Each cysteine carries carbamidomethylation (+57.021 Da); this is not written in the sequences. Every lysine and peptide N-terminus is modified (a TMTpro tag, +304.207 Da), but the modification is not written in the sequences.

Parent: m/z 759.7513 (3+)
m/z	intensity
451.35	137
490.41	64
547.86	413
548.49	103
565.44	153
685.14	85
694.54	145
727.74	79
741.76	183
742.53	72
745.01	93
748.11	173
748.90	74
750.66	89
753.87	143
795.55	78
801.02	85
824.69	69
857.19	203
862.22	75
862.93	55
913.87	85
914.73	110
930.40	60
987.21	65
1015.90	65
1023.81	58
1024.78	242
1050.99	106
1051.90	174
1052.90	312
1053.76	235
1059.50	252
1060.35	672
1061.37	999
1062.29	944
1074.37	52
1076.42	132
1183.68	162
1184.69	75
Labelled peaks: 547.86 = b4 2+; 857.19 = b9 2+; 1183.68 = y7; 565.44 = y2; 694.54 = y3; 753.87 = p-H2O 3+; 451.35 = y1; 913.87 = b10 2+; 685.14 = b6 2+; 795.55 = y4; 1184.69 = y7 M+1; 490.41 = b3 2+; 930.40 = y10 2+; 1023.81 = y6
Leading candidate: LKEDCNNTENK (high, 99%)
Molecular formula: C77[13C]21H164N20[15N]6O32S; Calculated monoisotopic mass: 2276.2252 Da; Mass error: +3.0 ppm; Share of listed intensity explained: 25%; Bond coverage: 9 of 10; Organism: Homo sapiens; Neutral mass: 2276.232 Da; Order not fixed by the main ion series: K2-E3

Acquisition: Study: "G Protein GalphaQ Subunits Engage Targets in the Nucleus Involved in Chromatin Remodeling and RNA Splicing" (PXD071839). Sample organism: Homo sapiens. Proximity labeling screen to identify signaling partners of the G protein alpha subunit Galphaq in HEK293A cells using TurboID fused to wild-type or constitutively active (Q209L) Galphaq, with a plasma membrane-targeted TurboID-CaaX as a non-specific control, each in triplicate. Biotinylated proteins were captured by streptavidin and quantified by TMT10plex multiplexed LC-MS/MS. Conditions of this sample: strain: HEK293A; material: cells; extract: streptavidin pulldown of biotinylated proteins; multiplexed conditions: Galphaq(Q209L)-TurboID, Galphaq(wild type)-TurboID, TurboID-CaaX control. Proteolysis was carried out with trypsin. MS instrument: Orbitrap Fusion | fragmentation: CID. Fragment masses are of low resolution, good to about 0.5 m/z.